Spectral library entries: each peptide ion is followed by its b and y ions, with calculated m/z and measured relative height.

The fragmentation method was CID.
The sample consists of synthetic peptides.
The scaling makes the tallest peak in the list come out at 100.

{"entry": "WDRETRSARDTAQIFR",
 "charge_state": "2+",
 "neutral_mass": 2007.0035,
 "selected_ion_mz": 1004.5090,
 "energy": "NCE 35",
 "mz": [322.187, 458.215, 582.810, 587.257, 634.367, 637.305, 660.860, 711.384, 723.348, 735.415, 775.905, 787.377, 843.919, 850.442, 853.956, 911.469, 917.453, 931.438, 1077.580, 1158.576, 1164.612, 1273.603, 1320.713, 1421.761, 1833.899],
 "intensity": [2, 5, 2, 3, 2, 2, 5, 2, 4, 46, 10, 8, 4, 42, 100, 8, 87, 18, 4, 10, 10, 19, 3, 10, 4],
 "ann": ["y2", "b3", "y10 2+", "b4", "y5", "b10 2+", "y11 2+", "y12 2+", "b12 2+", "y6", "y13 2+", "b13 2+", "b14 2+", "y7", "y14 2+", "y15 2+", "b15 2+", "b7", "y9", "b9", "y10", "b10", "y11", "y12", "b15"]}

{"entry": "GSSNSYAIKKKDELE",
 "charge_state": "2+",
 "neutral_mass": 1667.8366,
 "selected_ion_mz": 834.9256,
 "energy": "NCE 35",
 "mz": [261.145, 346.136, 390.187, 433.168, 445.253, 505.214, 537.314, 582.822, 596.231, 618.845, 633.309, 640.336, 662.361, 667.268, 704.857, 719.383, 761.399, 761.404, 762.899, 780.352, 806.415, 889.499, 908.447, 1002.583, 1036.542, 1073.620, 1164.637, 1236.683, 1279.664, 1323.715, 1408.707, 1437.758, 1521.791, 1524.790],
 "intensity": [1, 1, 1, 1, 1, 1, 1, 3, 2, 2, 13, 7, 2, 2, 20, 6, 100, 100, 16, 5, 3, 23, 2, 11, 9, 15, 7, 6, 7, 3, 1, 1, 1, 1],
 "ann": ["y2", "b4", "y3", "b5", "y7 2+", "y4", "y9 2+", "b11 2+", "b6", "y10 2+", "y5", "b12 2+", "y11 2+", "b7", "b13 2+", "y12 2+", "b14 2+", "y6", "y13 2+", "b8", "y14 2+", "y7", "b9", "y8", "b10", "y9", "b11", "y10", "b12", "y11", "b13", "y12", "b14", "y13"]}

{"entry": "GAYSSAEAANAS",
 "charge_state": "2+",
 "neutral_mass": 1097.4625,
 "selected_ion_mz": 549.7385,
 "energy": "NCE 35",
 "mz": [177.087, 291.130, 292.129, 362.167, 379.161, 433.204, 466.193, 537.230, 562.247, 633.284, 666.273, 720.316, 737.310, 807.348, 808.347, 922.390, 970.411, 993.427],
 "intensity": [5, 34, 15, 26, 14, 91, 8, 22, 36, 14, 100, 20, 48, 21, 94, 39, 1, 36],
 "ann": ["y2", "y3", "b3", "y4", "b4", "y5", "b5", "b6", "y6", "y7", "b7", "y8", "b8", "y9", "b9", "b10", "y10", "b11"]}

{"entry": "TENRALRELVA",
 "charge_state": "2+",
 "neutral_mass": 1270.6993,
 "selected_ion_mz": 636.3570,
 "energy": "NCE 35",
 "mz": [189.123, 231.098, 294.179, 302.207, 343.185, 345.140, 386.240, 421.236, 431.250, 464.290, 485.757, 501.242, 521.312, 542.299, 572.279, 585.833, 587.351, 591.833, 685.363, 700.435, 771.472, 841.464, 927.573, 970.506, 1041.616, 1083.591, 1170.659, 1182.659],
 "intensity": [1, 1, 1, 1, 1, 1, 1, 5, 1, 3, 18, 4, 100, 11, 1, 2, 3, 11, 3, 3, 10, 1, 1, 1, 1, 1, 1, 1],
 "ann": ["y2", "b2", "y5 2+", "y3", "b6 2+", "b3", "y7 2+", "b7 2+", "y4", "y8 2+", "b8 2+", "b4", "y9 2+", "b9 2+", "b5", "y10 2+", "y5", "b10 2+", "b6", "y6", "y7", "b7", "y8", "b8", "y9", "b9", "y10", "b10"]}

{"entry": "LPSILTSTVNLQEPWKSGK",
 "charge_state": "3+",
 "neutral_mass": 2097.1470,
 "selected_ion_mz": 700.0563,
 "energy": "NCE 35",
 "mz": [204.134, 211.144, 291.166, 298.176, 303.174, 351.700, 411.260, 416.222, 419.261, 480.251, 524.344, 536.793, 593.814, 625.392, 643.349, 693.872, 702.393, 712.424, 737.388, 787.912, 813.472, 831.436, 844.454, 900.996, 904.501, 912.540, 944.512, 948.017, 959.495, 976.528, 993.039, 1026.583, 1072.579, 1139.667, 1186.621, 1267.726, 1285.690, 1396.768, 1473.770],
 "intensity": [1, 3, 2, 7, 1, 2, 9, 3, 2, 3, 6, 4, 4, 11, 15, 4, 1, 3, 20, 68, 4, 5, 91, 29, 2, 6, 100, 2, 7, 7, 25, 4, 1, 4, 3, 1, 1, 1, 1],
 "ann": ["y2", "b2", "y3", "b3", "y5 2+", "y6 2+", "b4", "y7 2+", "y4", "y8 2+", "b5", "y9 2+", "y10 2+", "b6", "y11 2+", "y12 2+", "y6", "b7", "y13 2+", "y14 2+", "b8", "y7", "y15 2+", "y16 2+", "b16 2+", "b9", "y17 2+", "b17 2+", "y8", "b18 2+", "y18 2+", "b10", "y9", "b11", "y10", "b12", "y11", "b13", "y13"]}

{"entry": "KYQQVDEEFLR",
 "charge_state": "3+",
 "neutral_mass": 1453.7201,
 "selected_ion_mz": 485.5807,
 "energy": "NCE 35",
 "mz": [144.605, 146.586, 175.119, 218.139, 274.645, 282.661, 288.203, 292.166, 324.179, 347.182, 381.693, 404.695, 420.224, 435.271, 446.214, 454.230, 510.735, 518.259, 548.283, 564.314, 582.288, 584.269, 640.812, 647.351, 663.820, 693.357, 762.378, 808.384, 891.421, 907.452, 1020.463, 1167.532],
 "intensity": [1, 1, 15, 4, 10, 6, 33, 7, 51, 16, 55, 32, 26, 100, 33, 14, 40, 25, 59, 49, 3, 18, 16, 34, 6, 41, 17, 54, 8, 2, 2, 1],
 "ann": ["y2 2+", "b2 2+", "y1", "y3 2+", "b4 2+", "y4 2+", "y2", "b2", "b5 2+", "y5 2+", "b6 2+", "y6 2+", "b3", "y3", "b7 2+", "y7 2+", "b8 2+", "y8 2+", "b4", "y4", "y9 2+", "b9 2+", "b10 2+", "b5", "y10 2+", "y5", "b6", "y6", "b7", "y7", "b8", "b9"]}

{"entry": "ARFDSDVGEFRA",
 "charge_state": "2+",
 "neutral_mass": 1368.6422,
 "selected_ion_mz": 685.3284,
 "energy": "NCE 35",
 "mz": [228.146, 246.156, 375.214, 393.224, 396.188, 397.196, 424.698, 489.220, 490.241, 498.225, 522.267, 577.273, 579.289, 640.805, 649.810, 678.357, 692.300, 791.368, 793.384, 848.390, 880.416, 977.432, 995.443, 1124.501, 1142.511, 1298.612],
 "intensity": [5, 1, 2, 70, 1, 1, 1, 1, 68, 1, 2, 5, 12, 30, 100, 90, 70, 10, 5, 6, 49, 69, 7, 6, 14, 1],
 "ann": ["b2", "y2", "b3", "y3", "b7 2+", "y7 2+", "b8 2+", "b9 2+", "b4", "y9 2+", "y4", "b5", "y5", "b11 2+", "y11 2+", "y6", "b6", "b7", "y7", "b8", "y8", "b9", "y9", "b10", "y10", "y11"]}

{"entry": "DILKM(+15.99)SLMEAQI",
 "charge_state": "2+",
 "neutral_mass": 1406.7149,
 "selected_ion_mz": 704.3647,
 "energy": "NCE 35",
 "mz": [229.118, 260.160, 331.198, 342.202, 409.228, 460.240, 470.297, 474.748, 533.767, 539.270, 574.788, 590.309, 591.281, 617.333, 638.817, 646.851, 704.365, 791.397, 817.449, 938.432, 948.489, 1066.527, 1077.532, 1148.569, 1179.611, 1276.628],
 "intensity": [5, 8, 16, 5, 1, 25, 5, 2, 3, 30, 40, 23, 28, 10, 100, 11, 1, 6, 42, 7, 64, 10, 57, 41, 4, 3],
 "ann": ["b2", "y2", "y3", "b3", "b7 2+", "y4", "b4", "b8 2+", "y9 2+", "b9 2+", "b10 2+", "y10 2+", "y5", "b5", "b11 2+", "y11 2+", "y6", "y7", "b7", "y8", "b8", "y9", "b9", "b10", "y10", "b11"]}

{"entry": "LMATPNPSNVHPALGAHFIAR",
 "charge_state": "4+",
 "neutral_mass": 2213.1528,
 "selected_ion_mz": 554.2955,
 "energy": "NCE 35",
 "mz": [175.119, 180.124, 215.127, 245.132, 246.156, 295.508, 316.169, 322.187, 351.538, 359.240, 386.217, 397.224, 417.217, 430.247, 468.262, 478.277, 497.272, 514.269, 526.804, 529.623, 570.291, 581.787, 595.333, 619.314, 628.312, 630.314, 633.671, 643.367, 644.867, 657.009, 680.688, 701.030, 701.889, 714.405, 722.374, 725.365, 745.405, 750.885, 771.426, 793.931, 812.397, 884.510, 899.479, 926.440, 955.547, 985.521, 1020.528, 1025.508, 1052.600, 1162.567, 1189.659],
 "intensity": [2, 1, 1, 29, 5, 1, 9, 2, 1, 2, 1, 4, 28, 1, 1, 2, 2, 2, 14, 19, 2, 2, 7, 1, 5, 1, 100, 2, 2, 2, 1, 5, 15, 1, 1, 1, 2, 5, 1, 47, 1, 1, 26, 1, 1, 1, 1, 1, 1, 1, 1],
 "ann": ["y1", "y3 2+", "y5 3+", "b2", "y2", "y8 3+", "b3", "y5 2+", "y10 3+", "y3", "y7 2+", "y11 3+", "b4", "y12 3+", "y13 3+", "y9 2+", "y14 3+", "b5", "y10 2+", "y15 3+", "b17 3+", "b11 2+", "y11 2+", "b18 3+", "b6", "b12 2+", "y18 3+", "y5", "y12 2+", "b19 3+", "b20 3+", "y20 3+", "y13 2+", "y6", "b14 2+", "b7", "y14 2+", "b15 2+", "y7", "y15 2+", "b8", "y8", "y17 2+", "b9", "y9", "y19 2+", "b20 2+", "b10", "y10", "b11", "y11"]}